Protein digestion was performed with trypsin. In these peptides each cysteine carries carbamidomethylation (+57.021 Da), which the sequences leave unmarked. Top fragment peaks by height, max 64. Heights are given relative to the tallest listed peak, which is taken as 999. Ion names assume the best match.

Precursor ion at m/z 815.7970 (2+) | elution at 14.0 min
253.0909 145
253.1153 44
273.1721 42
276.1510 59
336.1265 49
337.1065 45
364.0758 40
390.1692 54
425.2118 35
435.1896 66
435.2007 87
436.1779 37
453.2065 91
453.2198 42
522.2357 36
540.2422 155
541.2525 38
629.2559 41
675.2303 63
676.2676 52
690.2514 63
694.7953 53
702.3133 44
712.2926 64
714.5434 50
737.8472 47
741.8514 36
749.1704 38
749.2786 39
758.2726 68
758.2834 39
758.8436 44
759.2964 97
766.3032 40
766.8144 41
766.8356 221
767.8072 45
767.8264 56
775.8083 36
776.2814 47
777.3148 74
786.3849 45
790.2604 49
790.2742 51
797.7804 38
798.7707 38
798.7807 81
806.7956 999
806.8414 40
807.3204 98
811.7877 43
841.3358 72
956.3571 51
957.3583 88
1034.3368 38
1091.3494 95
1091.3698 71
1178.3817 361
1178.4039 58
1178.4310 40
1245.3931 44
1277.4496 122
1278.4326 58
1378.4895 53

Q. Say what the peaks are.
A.
y4+: 675.2303
y5+ +D: 790.2604
y7+ +DE: 1034.3368
y8+ +G: 1091.3494
y9+ +S: 1178.3817
y10+ +V: 1277.4496
y11+ +T: 1378.4895
y12++ +H: 758.2834
b2+ +DH: 253.0909
b4+ +TV: 453.2065
b5+ +S: 540.2422
b7+ +GD: 712.2926
b8+ +E: 841.3358
b9+ +D: 956.3571
y12-H2O++: 749.2786
b3-H2O+: 336.1265
b4-H2O+: 435.2007
b5-H2O+: 522.2357
a4+: 425.2118
p-H3PO4++: 766.8144
p-H2O++: 806.7956

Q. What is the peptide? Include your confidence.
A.
1) DHTVSGDEDY(+79.97)CPR (confidence 99%)